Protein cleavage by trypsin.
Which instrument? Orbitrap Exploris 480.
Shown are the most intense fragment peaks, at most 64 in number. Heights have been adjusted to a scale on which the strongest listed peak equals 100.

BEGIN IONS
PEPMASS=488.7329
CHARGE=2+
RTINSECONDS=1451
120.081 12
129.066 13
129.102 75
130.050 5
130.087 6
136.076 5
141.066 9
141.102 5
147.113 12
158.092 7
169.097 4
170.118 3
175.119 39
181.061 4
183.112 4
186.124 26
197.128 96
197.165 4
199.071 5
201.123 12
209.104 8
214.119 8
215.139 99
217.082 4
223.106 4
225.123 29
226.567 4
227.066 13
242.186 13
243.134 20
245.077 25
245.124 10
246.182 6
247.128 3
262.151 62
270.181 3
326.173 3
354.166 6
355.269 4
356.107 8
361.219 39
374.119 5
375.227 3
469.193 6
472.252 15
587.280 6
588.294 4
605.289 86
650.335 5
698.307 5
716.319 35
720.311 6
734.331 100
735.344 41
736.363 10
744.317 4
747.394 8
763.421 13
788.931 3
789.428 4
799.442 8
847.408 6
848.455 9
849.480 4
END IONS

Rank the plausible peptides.
ELEDEVSR [99%]

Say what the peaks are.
{"y1-NH3": 158.092, "y1": 175.119, "a2": 215.139, "ED-CO internal": 217.082, "b2-H2O": 225.123, "ED-H2O internal": 227.066, "b2": 243.134, "ED internal": 245.077, "y2-NH3": 245.124, "y2": 262.151, "b3-H2O": 354.166, "EDE-H2O internal": 356.107, "y3": 361.219, "EDE internal": 374.119, "b4-H2O": 469.193, "y4-H2O": 472.252, "y5-H2O": 587.280, "y5": 605.289, "y6-H2O": 716.319, "y6": 734.331, "y7": 847.408}

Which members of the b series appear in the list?
b2.

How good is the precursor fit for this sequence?
Using the theoretical m/z of 488.7327, one obtains an error of +0.4 ppm.